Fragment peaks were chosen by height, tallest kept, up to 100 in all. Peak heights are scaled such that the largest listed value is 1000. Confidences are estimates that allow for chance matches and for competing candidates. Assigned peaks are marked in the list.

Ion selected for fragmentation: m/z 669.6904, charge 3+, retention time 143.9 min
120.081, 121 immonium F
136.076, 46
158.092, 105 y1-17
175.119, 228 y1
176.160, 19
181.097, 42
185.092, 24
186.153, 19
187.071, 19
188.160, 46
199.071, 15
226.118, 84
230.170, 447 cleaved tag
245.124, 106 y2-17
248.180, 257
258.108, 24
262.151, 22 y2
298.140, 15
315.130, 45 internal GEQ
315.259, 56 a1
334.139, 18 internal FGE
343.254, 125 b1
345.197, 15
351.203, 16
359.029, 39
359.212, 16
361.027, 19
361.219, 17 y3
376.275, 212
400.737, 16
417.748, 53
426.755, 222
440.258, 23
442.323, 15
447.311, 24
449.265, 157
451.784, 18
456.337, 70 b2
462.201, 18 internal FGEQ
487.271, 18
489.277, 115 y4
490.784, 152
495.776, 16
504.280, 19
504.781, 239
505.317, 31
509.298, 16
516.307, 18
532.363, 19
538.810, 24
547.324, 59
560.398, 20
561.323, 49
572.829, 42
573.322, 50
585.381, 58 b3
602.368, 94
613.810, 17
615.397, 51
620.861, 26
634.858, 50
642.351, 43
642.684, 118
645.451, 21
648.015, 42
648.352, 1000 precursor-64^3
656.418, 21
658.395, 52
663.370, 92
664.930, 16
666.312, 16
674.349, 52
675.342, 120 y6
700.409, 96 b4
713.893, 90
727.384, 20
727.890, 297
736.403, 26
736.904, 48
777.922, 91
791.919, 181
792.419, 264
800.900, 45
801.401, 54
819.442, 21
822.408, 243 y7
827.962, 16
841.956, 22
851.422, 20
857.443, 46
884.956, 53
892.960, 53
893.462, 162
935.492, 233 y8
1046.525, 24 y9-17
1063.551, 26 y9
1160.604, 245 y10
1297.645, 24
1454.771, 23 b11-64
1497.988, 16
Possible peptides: {"[TMT6plex]-LLEDM[Oxidation]PQIFGEQVSR": 0.90}
PTMs: a TMT 6/10/11-plex tag on the N-terminus and oxidation on M5
Formula: C85[13C]4H144N21[15N]O28S
Calculated monoisotopic mass: 2006.0346 Da
Bond coverage: 13 of 14
From protein: BTB/POZ domain-containing protein KCTD14 (KCTD14, Q9BQ13)
Position in protein: 121-135
Organism: Homo sapiens

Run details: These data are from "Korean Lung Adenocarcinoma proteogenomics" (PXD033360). The sample was taken from Homo sapiens. Experimental condition: material: lung tissue; clinical group: never-smoker lung adenocarcinoma without EGFR or ALK alteration; extract: tryptic peptides, high-pH reversed-phase fraction, global proteome; fraction: 17. The peptides come from proteins digested with trypsin. Mass spectrometer: Q Exactive. Fragmentation method: HCD.